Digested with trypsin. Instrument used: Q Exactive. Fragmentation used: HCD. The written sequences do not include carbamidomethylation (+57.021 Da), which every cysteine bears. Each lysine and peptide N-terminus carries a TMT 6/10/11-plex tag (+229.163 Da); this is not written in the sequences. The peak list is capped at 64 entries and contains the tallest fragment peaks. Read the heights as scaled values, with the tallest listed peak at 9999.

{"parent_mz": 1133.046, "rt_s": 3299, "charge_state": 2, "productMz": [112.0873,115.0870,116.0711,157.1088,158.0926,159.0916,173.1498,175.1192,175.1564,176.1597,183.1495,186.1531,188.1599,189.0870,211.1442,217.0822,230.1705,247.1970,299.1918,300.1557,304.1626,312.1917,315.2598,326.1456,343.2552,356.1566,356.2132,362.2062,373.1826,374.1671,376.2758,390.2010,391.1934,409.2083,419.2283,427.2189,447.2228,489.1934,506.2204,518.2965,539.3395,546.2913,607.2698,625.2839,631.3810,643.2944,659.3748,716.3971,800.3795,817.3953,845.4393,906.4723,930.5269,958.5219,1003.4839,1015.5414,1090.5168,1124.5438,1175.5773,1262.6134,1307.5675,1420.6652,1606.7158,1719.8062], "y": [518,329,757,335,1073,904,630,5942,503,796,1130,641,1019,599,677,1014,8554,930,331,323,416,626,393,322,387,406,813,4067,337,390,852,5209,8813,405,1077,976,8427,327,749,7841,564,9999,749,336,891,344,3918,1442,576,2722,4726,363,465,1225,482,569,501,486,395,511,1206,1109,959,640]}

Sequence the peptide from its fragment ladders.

Precursor m/z 1133.046 at 2+ works out to 2264.077 Da neutral mass.

The y ions, taken from the C-terminus, build up from water plus a proton (19.018):
y1 175.1192: +156.1014 = R
y2 304.1626: +129.0434 = E
y3 391.1934: +87.0308 = S
y4 506.2204: +115.0270 = D
y5 607.2698: +101.0494 = T
y(n) 1003.4839: +396.2141 = a gap, left open
y(n) 1090.5168: +87.0329 = S
y(n) 1307.5675: +217.0507 = maybe C(+57.02) + G; order not shown
y(n) 1420.6652: +113.0977 = L/I
y(n) 1606.7158: +186.0506 = maybe A + D, or E + G; order not shown
y(n) 1719.8062: +113.0904 = L/I
From the final y ion to the whole peptide (MH+): 545.28 = maybe C(+57.02) + R, after taking off the terminal +229.16; order not shown

With a proton (1.007) as the starting point, the b ladder from the N-terminus reads:
b1 390.2010: +389.1937 = C(+57.02) with the terminal +229.16
b2 447.2228: +57.0218 = G
b3 546.2913: +99.0685 = V
b4 659.3748: +113.0835 = L/I
b5 716.3971: +57.0223 = G
b6 845.4393: +129.0422 = E
b7 958.5219: +113.0826 = L/I
b8 1015.5414: +57.0195 = G
b9 1175.5773: +160.0359 = C(+57.02)
b10 1262.6134: +87.0361 = S

Partial sequence: CGVLGELGCS<396.2141>TDSER. L stands for leucine or isoleucine, which have the same mass.

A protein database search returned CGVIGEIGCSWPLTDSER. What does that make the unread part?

- WPL: calculated 396.216, observed 396.2141
Total: 2264.077 Da calculated, 2264.077 Da from the precursor.

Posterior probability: 0.99
What each peak is:
- b3, 546.2913
- y3, 391.1934
- tag ion, 230.1705
- b2, 447.2228
- a3, 518.2965
- y1, 175.1192
- b1, 390.2010
- b6, 845.4393
- a1, 362.2062
- b4, 659.3748
- b5, 716.3971
- b7, 958.5219
- y11, 1307.5675
- int(PL-CO), 183.1495
- y12, 1420.6652
- a2, 419.2283
- y1-NH3, 158.0926
- int(TD), 217.0822
- int(PLTD), 427.2189
- y14, 1606.7158
- imm(W), 159.0916
- a4, 631.3810
- y4, 506.2204
- y5, 607.2698
- int(PL), 211.1442
- y15, 1719.8062
- int(PLT), 312.1917
- int(TD-CO), 189.0870
- y7-NH3, 800.3795
- b8, 1015.5414
- imm(R-NH3), 112.0873
- b10, 1262.6134
- y9, 1090.5168
- y8, 1003.4839
- a7, 930.5269
- y2, 304.1626
- b9, 1175.5773
- y3-NH3, 374.1671
- int(PLTDSE), 643.2944
- y3-H2O, 373.1826
- y1-H2O, 157.1088
- y4-NH3, 489.1934
- int(IGE), 300.1557